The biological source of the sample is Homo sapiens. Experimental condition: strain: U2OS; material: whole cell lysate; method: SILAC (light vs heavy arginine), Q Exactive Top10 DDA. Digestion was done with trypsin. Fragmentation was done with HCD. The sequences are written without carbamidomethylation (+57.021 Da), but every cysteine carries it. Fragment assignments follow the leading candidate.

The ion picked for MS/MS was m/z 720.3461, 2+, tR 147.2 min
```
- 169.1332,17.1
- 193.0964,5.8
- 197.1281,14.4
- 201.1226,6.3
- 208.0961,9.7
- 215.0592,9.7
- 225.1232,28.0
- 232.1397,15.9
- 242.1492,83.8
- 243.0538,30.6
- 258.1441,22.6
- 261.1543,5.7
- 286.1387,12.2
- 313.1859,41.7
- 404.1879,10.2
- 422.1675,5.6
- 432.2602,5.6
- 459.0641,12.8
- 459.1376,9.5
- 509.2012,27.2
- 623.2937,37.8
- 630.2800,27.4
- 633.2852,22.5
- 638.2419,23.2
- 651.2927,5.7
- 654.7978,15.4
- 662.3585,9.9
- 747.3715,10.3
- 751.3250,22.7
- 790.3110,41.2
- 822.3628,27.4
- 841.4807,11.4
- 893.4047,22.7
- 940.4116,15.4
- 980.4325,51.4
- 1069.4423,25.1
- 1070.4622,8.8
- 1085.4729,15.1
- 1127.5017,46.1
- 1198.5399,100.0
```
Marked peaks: 225.1232 is b(2)-NH3, 242.1492 is b(2), 313.1859 is b(3), 422.1675 is y(3), 509.2012 is y(4), 638.2419 is y(5), 654.7978 is y(12)-H2O++, 751.3250 is y(6), 822.3628 is y(7), 893.4047 is y(8), 980.4325 is y(9), 1127.5017 is y(10), 1198.5399 is y(11)
Proposed sequence: LQAFSAAIESCN[Deamidated]K - 99%
PTMs: deamidation on N12 | Molecular formula: C61H98N16O22S | Precursor error: +1.0 ppm | Explained intensity: 54% | Bonds covered: 9 of 12 | Protein match: Peptidyl-prolyl cis-trans isomerase FKBP4 (FKBP4, Q02790) | Species: Homo sapiens | Residues whose order the peaks leave open: L1-Q2, C11-K13